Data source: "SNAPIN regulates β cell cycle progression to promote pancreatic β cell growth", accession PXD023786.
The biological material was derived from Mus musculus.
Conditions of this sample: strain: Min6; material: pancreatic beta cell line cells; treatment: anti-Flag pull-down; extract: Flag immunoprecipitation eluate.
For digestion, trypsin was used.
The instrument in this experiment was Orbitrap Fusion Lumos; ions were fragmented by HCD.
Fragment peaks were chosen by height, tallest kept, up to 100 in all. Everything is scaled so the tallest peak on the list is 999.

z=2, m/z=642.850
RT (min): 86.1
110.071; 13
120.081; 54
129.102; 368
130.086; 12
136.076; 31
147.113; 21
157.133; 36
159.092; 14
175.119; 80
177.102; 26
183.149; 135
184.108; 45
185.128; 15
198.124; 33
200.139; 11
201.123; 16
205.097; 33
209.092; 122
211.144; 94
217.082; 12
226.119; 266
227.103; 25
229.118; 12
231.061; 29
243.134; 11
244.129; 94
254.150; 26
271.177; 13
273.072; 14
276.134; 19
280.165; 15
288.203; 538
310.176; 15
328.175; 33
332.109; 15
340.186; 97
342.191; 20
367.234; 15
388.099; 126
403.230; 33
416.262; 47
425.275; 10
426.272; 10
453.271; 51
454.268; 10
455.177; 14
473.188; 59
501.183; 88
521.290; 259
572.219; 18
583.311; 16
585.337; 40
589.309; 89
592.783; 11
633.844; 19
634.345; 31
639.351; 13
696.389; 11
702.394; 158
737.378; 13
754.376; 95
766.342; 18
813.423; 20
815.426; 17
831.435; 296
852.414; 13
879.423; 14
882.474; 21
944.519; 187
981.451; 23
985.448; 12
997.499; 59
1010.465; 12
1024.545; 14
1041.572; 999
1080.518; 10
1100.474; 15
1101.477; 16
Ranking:
  DKPLELWDIR, probability 0.99
Modifications: none
Elemental formula: C59H93N15O17
Bond coverage: 9 of 9
From protein: WD repeat-containing protein 11 (Wdr11, Q8K1X1)
Organism: Mus musculus
Marked peaks:
mz,ion
159.092,immonium W
175.119,y1
183.149,int(PL-CO)
201.123,int(DI-CO)
211.144,int(PL)
226.119,b2-H2O
227.103,b2-NH3
229.118,int(DI)
243.134,int(LE)
244.129,b2
271.177,y2-NH3
288.203,y2
340.186,b6-NH3^2+
403.230,y3
426.272,a4
453.271,int(PLEL)
454.268,b4
521.290,y8^2+
583.311,b5
585.337,y9^2+
589.309,y4
633.844,prec-H2O^2+
639.351,int(PLELW)
696.389,b6
702.394,y5
754.376,int(PLELWD)
813.423,y6-H2O
831.435,y6
882.474,b7
944.519,y7
997.499,b8
1024.545,y8-NH3
1041.572,y8